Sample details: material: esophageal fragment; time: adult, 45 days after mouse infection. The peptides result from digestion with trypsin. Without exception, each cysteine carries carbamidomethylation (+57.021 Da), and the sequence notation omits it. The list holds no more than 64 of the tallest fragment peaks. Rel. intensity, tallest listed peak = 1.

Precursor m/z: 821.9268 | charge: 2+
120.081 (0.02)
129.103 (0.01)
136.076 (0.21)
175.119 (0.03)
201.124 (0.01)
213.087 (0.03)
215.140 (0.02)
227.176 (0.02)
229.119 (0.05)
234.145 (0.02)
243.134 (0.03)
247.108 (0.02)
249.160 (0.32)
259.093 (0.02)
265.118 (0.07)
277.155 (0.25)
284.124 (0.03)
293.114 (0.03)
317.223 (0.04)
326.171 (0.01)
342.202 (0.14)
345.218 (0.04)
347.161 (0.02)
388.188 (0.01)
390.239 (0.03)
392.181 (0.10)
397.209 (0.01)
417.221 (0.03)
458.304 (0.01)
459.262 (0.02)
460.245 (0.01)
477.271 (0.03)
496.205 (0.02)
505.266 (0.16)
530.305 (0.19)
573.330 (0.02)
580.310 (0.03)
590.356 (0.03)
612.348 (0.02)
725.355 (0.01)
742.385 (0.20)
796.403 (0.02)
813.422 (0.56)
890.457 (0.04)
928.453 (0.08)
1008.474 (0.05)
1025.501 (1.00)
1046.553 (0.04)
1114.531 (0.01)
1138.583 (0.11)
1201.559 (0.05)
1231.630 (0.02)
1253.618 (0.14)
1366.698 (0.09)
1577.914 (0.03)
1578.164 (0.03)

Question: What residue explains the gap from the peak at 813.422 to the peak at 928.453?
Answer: Gap 115.031: aspartate (D), residue mass 115.027.

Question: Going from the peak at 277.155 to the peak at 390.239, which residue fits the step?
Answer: The difference is 113.084, which corresponds to leucine or isoleucine (L/I), residue mass 113.084.

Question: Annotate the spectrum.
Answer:
* 136.08 = imm Y
* 175.12 = y1
* 201.12 = internal-LD-CO
* 213.09 = internal-PD
* 227.18 = internal-LL
* 229.12 = internal-LD
* 249.16 = a2
* 277.16 = b2
* 284.12 = internal-PDA
* 326.17 = internal-DLP
* 342.20 = internal-LLD
* 390.24 = b3
* 397.21 = internal-LPDA
* 417.22 = y3
* 477.27 = a4
* 496.21 = internal-PDAPD
* 505.27 = b4
* 530.31 = y4
* 725.36 = y6-NH3
* 742.39 = y6
* 796.40 = y7-NH3
* 813.42 = y7
* 928.45 = y8
* 1008.47 = y9-NH3
* 1025.50 = y9
* 1138.58 = y10
* 1253.62 = y11
* 1366.70 = y12

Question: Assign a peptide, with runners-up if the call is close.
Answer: YLLDLPDAPDINQR, almost certain, 99%

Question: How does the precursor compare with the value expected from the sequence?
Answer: m/z calculated: 821.9254. Resulting error: +1.7 ppm.

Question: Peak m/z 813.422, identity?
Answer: For m/z 813.422, the assignment is y7: the last 7 residues (APDINQR), charge 1+.